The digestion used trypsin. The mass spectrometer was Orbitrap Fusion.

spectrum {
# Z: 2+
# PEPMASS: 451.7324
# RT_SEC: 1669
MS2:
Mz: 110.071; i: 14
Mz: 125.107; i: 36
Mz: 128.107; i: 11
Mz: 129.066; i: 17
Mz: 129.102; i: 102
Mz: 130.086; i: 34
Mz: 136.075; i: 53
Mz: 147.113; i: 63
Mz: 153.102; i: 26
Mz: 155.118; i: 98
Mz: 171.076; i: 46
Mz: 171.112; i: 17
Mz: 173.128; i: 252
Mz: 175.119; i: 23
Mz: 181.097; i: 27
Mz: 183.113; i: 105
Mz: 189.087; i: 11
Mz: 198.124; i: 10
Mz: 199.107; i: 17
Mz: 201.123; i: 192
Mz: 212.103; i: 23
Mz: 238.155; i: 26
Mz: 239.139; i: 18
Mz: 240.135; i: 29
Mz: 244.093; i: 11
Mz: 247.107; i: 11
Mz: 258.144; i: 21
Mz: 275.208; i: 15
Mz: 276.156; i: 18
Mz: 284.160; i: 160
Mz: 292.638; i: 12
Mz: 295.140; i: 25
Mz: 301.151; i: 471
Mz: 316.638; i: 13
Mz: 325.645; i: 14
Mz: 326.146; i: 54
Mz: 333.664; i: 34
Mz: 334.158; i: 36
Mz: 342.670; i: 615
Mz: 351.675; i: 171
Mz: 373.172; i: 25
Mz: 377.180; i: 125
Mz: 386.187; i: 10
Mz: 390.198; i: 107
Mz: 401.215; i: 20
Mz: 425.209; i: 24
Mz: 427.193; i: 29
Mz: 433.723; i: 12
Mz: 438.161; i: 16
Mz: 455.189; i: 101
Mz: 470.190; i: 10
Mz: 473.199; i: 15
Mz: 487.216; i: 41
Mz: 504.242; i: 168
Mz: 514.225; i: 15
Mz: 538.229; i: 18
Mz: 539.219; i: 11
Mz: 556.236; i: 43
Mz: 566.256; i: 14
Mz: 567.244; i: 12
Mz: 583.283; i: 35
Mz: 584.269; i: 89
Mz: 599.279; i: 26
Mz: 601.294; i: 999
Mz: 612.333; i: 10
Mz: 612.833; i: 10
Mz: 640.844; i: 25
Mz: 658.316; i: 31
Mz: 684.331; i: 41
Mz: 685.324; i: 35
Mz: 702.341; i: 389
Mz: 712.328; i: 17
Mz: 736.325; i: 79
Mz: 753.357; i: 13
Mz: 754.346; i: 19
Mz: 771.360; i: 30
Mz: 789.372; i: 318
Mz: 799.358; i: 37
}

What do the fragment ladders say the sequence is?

In neutral form, the 2+ precursor at m/z 451.7324 has a mass of 901.450 Da.

y series from the C-terminal end, starting value H2O + H+ (19.018):
y1 147.113: +128.095 = K
y2 276.156: +129.043 = E
y3 390.198: +114.042 = N
y4 504.242: +114.044 = N
y5 601.294: +97.052 = P
y6 702.341: +101.047 = T
y7 789.372: +87.031 = S
From the end of the y ladder to the whole peptide (MH+): 113.09 = L/I

The peptide comes out as LSTPNNEK, calculated mass 901.451 Da. The mass differences alone cannot distinguish L from I.

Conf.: 99%
Assigned peaks: 129.102 -> y1-H2O | 130.086 -> y1-NH3 | 147.113 -> y1 | 171.076 -> ST-H2O internal | 171.112 -> TP-CO internal | 173.128 -> a2 | 181.097 -> TP-H2O internal | 183.113 -> b2-H2O | 189.087 -> ST internal | 199.107 -> TP internal | 201.123 -> b2 | 212.103 -> PN internal | 244.093 -> NE internal | 258.144 -> y2-H2O | 276.156 -> y2 | 284.160 -> b3-H2O | 292.638 -> y5-NH3++ | 301.151 -> y5++ | 326.146 -> PNN internal | 342.670 -> y6-H2O++ | 351.675 -> y6++ | 373.172 -> y3-NH3 | 386.187 -> y7-H2O++ | 390.198 -> y3 | 427.193 -> TPNN internal | 455.189 -> PNNE internal | 487.216 -> y4-NH3 | 504.242 -> y4 | 583.283 -> y5-H2O | 584.269 -> y5-NH3 | 601.294 -> y5 | 684.331 -> y6-H2O | 702.341 -> y6 | 771.360 -> y7-H2O | 789.372 -> y7